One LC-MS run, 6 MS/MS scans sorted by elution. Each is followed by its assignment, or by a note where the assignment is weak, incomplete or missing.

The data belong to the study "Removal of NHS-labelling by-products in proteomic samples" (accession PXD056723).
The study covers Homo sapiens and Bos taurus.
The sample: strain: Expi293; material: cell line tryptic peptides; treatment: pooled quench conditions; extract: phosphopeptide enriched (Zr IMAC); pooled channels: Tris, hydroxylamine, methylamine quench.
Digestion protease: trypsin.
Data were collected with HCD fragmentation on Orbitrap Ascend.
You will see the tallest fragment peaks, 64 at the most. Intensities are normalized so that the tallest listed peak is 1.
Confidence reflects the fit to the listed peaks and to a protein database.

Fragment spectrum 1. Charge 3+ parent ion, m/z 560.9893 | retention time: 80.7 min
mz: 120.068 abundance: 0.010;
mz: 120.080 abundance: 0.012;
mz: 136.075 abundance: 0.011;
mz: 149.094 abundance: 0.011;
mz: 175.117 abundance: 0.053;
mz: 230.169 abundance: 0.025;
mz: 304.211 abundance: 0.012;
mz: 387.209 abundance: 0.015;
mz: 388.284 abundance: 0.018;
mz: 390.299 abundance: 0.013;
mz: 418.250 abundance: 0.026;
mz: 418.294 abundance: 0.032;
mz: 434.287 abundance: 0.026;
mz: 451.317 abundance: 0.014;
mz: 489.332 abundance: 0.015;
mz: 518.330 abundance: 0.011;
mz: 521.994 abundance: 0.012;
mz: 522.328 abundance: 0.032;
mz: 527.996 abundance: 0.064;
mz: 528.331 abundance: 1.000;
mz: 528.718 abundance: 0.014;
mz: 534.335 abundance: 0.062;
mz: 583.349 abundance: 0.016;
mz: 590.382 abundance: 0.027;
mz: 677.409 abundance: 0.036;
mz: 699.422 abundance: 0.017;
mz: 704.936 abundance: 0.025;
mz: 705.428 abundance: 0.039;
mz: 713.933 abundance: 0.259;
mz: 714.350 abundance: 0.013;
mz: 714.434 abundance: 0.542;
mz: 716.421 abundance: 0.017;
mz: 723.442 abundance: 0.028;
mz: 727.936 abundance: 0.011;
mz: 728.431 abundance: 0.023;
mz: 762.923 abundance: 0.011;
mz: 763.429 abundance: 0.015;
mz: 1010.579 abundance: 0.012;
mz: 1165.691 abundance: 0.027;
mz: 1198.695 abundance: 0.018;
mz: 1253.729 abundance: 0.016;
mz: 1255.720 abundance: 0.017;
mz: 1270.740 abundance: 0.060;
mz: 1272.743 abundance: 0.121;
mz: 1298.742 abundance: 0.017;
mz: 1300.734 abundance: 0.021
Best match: [TMTpro]-IATGS[Phospho]FLK[TMTpro]R (95%); or [TMTpro]-IAT[Phospho]GSFLK[TMTpro]R (5%)
Fragment matches (top candidate): 528.331 [prec-H3PO4+++], 175.117 [y1], 418.294 [b1], 590.382 [b3], 1165.691 [y8-H3PO4], 434.287 [y4++], 704.936 [b8-H3PO4++], 716.421 [b5-H3PO4], 583.349 [y8-H3PO4++], 489.332 [b2], 390.299 [a1], 304.211 [y2++], 120.080 [F immonium]

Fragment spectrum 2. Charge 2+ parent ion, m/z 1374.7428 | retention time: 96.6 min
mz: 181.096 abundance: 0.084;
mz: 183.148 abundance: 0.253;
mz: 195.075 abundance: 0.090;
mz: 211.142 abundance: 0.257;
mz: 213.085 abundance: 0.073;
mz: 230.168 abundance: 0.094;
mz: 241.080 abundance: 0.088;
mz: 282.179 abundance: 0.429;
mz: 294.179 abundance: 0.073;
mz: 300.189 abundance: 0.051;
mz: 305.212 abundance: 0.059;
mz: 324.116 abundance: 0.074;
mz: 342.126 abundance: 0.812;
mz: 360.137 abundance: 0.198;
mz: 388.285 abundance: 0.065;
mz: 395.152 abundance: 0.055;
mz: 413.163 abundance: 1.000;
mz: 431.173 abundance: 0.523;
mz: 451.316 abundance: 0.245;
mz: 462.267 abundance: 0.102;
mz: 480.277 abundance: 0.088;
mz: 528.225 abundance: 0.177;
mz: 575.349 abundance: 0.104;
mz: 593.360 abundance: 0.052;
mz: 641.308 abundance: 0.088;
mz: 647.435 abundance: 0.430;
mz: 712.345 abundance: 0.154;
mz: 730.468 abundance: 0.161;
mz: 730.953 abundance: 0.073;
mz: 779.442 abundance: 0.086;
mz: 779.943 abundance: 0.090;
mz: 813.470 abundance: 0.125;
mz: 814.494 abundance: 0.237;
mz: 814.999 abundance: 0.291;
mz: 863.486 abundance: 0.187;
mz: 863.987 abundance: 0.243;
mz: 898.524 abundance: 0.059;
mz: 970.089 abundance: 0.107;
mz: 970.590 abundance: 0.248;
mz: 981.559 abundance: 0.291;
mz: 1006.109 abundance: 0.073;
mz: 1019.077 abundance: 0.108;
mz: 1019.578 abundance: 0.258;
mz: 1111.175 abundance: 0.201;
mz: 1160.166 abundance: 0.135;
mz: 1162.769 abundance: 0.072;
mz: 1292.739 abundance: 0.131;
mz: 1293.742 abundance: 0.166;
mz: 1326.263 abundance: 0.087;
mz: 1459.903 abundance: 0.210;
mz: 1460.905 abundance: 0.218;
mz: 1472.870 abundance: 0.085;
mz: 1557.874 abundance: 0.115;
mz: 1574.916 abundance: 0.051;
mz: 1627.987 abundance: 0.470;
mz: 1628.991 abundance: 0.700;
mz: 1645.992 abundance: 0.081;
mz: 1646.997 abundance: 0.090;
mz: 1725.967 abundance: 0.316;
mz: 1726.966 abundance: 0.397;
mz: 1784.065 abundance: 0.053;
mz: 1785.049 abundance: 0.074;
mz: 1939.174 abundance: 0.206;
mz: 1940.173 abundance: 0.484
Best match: [Acetyl]-SETAPLAPTIPAPAEK[TMTpro]T[Phospho]PVK[TMTpro] (99%)
Fragment matches: 413.163 [b4-H2O], 342.126 [b3-H2O], 1628.991 [y10-H3PO4 isotope], 431.173 [b4], 1627.987 [y10-H3PO4], 647.435 [y3], 282.179 [internal APL], 1726.966 [y10 isotope], 1725.967 [y10], 814.999 [y10-H3PO4++ isotope], 1019.578 [y13++ isotope], 211.142 [internal PL], 183.148 [internal PL-CO], 451.316 [y1], 863.987 [y10++ isotope], 814.494 [y10-H3PO4++], 1460.905 [y8-H3PO4 isotope], 1459.903 [y8-H3PO4], 1939.174 [y13-H3PO4], 360.137 [b3], 863.486 [y10++], 528.225 [b5], 730.468 [y4-H3PO4], 712.345 [b7], 1557.874 [y8], 1019.077 [y13++], 970.089 [y13-H3PO4++], 241.080 [b2-H2O], 480.277 [internal PLAPT], 641.308 [b6], 1162.769 [y5-H3PO4], 305.212 [intact tag], 898.524 [internal PAPAEK[TMTpro]], 593.360 [internal PLAPTI]

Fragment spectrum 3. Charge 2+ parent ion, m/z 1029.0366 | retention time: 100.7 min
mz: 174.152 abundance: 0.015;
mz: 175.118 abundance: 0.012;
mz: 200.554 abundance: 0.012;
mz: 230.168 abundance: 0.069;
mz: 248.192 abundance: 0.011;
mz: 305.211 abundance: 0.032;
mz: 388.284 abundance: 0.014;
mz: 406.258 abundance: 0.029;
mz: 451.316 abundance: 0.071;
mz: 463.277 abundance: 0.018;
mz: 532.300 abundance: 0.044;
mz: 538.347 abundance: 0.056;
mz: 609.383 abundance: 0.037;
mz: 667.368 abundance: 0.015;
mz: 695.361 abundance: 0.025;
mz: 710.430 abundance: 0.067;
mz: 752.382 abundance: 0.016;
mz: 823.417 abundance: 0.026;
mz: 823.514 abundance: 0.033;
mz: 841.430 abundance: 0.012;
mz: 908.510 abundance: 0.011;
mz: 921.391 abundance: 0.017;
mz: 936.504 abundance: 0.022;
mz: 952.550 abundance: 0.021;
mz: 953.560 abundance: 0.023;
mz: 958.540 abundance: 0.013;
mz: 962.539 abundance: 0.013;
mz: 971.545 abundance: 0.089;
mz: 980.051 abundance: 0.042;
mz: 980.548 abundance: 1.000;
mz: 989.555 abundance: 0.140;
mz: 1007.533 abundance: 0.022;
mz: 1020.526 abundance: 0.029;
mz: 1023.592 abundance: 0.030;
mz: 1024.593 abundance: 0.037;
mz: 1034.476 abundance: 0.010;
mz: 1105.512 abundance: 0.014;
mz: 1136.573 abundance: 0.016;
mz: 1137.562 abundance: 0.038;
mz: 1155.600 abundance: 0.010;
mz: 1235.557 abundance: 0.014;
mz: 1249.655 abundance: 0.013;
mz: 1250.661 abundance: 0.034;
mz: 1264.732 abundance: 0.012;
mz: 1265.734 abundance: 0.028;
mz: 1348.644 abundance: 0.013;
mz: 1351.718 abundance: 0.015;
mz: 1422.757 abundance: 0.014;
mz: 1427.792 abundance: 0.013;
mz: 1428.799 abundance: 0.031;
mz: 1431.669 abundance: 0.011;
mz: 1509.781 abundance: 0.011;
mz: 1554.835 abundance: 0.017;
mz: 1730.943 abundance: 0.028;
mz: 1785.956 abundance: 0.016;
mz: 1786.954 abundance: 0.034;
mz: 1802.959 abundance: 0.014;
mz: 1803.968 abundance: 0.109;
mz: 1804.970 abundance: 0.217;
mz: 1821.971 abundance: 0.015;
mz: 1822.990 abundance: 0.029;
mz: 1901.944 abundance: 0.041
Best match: [TMTpro]-TGS[Phospho]YGALAEITASK[TMTpro] (99%)
Fragment matches: 451.316 [y1], 710.430 [y4], 538.347 [y2], 532.300 [b3-H3PO4], 980.051 [prec-H3PO4++], 1024.593 [y7 isotope], 609.383 [y3], 823.514 [y5], 305.211 [intact tag], 1023.592 [y7], 406.258 [b1], 1020.526 [prec-NH3++], 823.417 [b6-H3PO4], 695.361 [b4-H3PO4], 953.560 [y6 isotope], 1007.533 [b8-H3PO4], 936.504 [b7-H3PO4], 952.550 [y6], 463.277 [b2], 921.391 [b6], 1136.573 [b9-H3PO4], 752.382 [b5-H3PO4], 1105.512 [b8], 1427.792 [y11], 1249.655 [b10-H3PO4], 1264.732 [y10], 1034.476 [b7]

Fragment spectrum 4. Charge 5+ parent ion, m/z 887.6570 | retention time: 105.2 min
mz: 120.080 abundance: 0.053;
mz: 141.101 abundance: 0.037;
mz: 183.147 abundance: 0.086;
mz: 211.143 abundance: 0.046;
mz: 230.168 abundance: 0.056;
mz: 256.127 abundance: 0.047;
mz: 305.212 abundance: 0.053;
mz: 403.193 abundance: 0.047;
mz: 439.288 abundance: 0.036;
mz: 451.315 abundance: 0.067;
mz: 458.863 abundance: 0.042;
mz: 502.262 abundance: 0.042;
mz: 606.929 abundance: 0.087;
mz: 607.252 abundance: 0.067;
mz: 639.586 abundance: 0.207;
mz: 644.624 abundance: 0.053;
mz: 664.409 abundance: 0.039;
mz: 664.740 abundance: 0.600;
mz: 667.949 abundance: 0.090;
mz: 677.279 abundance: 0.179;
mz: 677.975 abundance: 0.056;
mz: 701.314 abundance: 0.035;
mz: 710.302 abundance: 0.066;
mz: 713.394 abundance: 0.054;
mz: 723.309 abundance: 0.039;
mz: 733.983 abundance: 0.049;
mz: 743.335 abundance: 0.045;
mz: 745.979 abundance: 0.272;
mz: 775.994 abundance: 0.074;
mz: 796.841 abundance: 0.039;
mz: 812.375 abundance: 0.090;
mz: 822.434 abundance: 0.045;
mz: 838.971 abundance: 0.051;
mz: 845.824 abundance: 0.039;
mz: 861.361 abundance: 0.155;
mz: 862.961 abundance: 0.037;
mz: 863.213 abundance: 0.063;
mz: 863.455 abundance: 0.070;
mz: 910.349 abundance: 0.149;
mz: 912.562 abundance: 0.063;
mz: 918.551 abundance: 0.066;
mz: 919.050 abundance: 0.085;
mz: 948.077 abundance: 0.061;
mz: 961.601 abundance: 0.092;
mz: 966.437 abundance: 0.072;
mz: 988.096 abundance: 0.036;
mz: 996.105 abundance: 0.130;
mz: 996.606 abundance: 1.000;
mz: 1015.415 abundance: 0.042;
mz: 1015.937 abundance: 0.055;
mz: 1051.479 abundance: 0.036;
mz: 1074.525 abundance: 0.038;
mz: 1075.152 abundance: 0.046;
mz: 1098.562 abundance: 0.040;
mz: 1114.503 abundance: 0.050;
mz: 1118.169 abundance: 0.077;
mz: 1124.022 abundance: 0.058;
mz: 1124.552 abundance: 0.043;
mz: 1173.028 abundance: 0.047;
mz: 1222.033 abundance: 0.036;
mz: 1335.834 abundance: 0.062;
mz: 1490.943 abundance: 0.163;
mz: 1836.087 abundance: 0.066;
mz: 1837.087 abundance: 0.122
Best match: [TMTpro]-RHDS[Phospho]SGS[Phospho]GHSAFEPLVASGVPASFVPK[TMTpro]PGSLK[TMTpro]R (15%); or [TMTpro]-RHDSS[Phospho]GS[Phospho]GHSAFEPLVASGVPASFVPK[TMTpro]PGSLK[TMTpro]R (15%); or [TMTpro]-RHDS[Phospho]SGSGHS[Phospho]AFEPLVASGVPASFVPK[TMTpro]PGSLK[TMTpro]R (15%); or [TMTpro]-RHDS[Phospho]S[Phospho]GSGHSAFEPLVASGVPASFVPK[TMTpro]PGSLK[TMTpro]R (15%)
Fragment matches (top candidate): 996.606 [y13++], 664.740 [y13+++], 745.979 [y8++], 639.586 [b14+++], 677.279 [b15+++], 1490.943 [y8], 861.361 [b13-H3PO4++], 910.349 [b13++], 961.601 [y6], 183.147 [internal PL-CO], 1118.169 [y16++], 966.437 [b15-H3PO4++], 710.302 [b16+++], 912.562 [y11++], 948.077 [y12++], 713.394 [b3], 120.080 [F immonium], 305.212 [intact tag], 733.983 [b17+++], 403.193 [internal PASF], 256.127 [internal PAS], 211.143 [internal PL], 502.262 [internal PASFV], 1015.415 [b15++], 723.309 [b11-H3PO4++], 796.841 [b12-H3PO4++], 845.824 [b12++], 1222.033 [b20++], 988.096 [y13-NH3++], 1051.479 [b17-H3PO4++]

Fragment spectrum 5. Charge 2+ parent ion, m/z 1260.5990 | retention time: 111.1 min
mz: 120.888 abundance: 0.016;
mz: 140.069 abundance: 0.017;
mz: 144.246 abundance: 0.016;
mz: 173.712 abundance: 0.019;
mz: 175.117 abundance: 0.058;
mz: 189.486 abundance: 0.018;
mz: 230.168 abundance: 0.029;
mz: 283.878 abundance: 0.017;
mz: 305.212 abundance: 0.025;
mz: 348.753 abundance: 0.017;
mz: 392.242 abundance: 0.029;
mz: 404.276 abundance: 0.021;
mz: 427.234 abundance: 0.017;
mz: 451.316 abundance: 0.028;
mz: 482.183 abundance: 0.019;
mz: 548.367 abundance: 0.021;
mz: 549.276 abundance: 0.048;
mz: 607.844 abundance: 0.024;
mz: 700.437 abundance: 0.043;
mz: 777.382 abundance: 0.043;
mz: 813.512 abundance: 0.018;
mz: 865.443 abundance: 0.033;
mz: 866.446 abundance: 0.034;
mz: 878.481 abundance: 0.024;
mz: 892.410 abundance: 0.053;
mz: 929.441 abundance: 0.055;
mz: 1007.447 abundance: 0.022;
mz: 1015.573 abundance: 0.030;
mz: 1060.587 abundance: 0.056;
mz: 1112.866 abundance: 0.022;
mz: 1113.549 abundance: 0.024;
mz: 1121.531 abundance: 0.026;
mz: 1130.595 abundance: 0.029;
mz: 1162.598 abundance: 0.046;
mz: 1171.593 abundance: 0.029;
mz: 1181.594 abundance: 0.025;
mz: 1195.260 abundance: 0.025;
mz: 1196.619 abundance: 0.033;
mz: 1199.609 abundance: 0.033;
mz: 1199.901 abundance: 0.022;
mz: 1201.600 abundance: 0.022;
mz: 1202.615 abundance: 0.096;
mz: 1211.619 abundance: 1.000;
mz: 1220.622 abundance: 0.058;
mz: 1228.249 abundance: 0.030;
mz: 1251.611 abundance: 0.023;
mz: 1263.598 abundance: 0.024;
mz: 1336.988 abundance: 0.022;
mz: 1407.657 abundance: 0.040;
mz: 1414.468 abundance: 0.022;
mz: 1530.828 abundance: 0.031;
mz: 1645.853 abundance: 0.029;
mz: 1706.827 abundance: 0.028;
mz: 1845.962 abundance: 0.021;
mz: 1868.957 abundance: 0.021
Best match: [TMTpro]-VRAS[Phospho]LSDLSSLDDVEGMSVR (85%)
Fragment matches: 1211.619 [prec-H3PO4++], 175.117 [y1], 892.410 [y8], 549.276 [y5], 777.382 [y7], 700.437 [b4-H3PO4], 1407.657 [y13], 1530.828 [b12-H3PO4], 1015.573 [b7-H3PO4], 1645.853 [b13-H3PO4], 305.212 [intact tag], 1113.549 [b7], 1251.611 [prec-H2O++], 1007.447 [y9], 404.276 [b1], 813.512 [b5-H3PO4]

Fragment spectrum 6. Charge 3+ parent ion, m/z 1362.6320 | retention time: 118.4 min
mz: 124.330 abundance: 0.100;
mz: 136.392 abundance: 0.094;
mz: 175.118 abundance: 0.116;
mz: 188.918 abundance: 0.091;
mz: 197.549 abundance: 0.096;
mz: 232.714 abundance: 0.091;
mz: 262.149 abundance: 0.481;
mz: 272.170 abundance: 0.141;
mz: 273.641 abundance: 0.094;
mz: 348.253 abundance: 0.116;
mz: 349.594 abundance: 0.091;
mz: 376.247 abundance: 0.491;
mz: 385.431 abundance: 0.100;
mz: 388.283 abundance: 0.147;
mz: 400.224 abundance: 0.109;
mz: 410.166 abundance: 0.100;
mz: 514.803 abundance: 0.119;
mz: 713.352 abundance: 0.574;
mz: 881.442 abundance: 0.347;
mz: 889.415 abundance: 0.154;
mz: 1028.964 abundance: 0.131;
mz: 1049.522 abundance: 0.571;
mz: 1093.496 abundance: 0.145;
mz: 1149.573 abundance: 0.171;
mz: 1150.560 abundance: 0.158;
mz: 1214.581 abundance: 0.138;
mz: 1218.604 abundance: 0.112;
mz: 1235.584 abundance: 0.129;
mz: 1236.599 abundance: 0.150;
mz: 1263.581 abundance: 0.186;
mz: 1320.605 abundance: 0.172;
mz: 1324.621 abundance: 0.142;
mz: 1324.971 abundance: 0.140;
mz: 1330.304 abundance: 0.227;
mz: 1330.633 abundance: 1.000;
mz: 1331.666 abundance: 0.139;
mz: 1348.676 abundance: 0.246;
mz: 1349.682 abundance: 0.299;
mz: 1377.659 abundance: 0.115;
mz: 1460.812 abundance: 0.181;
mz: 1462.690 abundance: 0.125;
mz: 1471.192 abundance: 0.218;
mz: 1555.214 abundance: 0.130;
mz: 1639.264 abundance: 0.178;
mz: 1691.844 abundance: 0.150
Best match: [TMTpro]-APEGDDFLSLHAES[Phospho]DGEGALQVDLGEPAPAPPAADSR (90%)
Fragment matches: 713.352 [y7], 1049.522 [y11], 376.247 [b1], 262.149 [y2], 881.442 [y9], 1349.682 [b10], 1348.676 [y14], 1320.605 [b23-H3PO4++], 1149.573 [b8], 889.415 [b6], 1236.599 [b9], 1331.666 [b10-H2O], 1028.964 [b17-H3PO4++], 1235.584 [y13], 348.253 [a1], 175.118 [y1]